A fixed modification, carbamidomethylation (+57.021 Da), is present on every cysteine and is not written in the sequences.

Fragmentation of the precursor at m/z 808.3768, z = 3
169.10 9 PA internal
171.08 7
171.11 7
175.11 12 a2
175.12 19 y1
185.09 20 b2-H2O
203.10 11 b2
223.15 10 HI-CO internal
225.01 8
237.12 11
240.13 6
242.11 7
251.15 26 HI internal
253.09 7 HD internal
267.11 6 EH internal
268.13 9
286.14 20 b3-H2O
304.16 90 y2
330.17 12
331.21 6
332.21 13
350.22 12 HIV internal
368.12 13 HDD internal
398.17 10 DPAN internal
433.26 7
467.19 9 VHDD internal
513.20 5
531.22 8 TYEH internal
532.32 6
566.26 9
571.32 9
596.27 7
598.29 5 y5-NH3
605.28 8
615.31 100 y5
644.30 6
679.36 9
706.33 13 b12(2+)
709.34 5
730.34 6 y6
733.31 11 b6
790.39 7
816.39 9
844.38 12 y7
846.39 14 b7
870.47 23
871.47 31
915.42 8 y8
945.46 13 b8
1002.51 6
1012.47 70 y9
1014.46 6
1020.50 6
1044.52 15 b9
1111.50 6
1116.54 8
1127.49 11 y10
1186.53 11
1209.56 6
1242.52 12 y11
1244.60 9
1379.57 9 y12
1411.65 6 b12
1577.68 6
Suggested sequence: TTTYEHIVVHDDPANDPVDER
Confidence: 0.99
Mods: none
Bond coverage: 14 of 20
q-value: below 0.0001
Precursor neutral mass: 2422.109 Da
Order taken from the database: T3-H6, P17-D19

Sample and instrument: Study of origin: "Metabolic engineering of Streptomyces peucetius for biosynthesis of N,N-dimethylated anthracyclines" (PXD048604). This one is from Streptomyces peucetius subsp. caesius. Digestion protease: trypsin. Fragmentation: HCD; instrument: Q Exactive HF.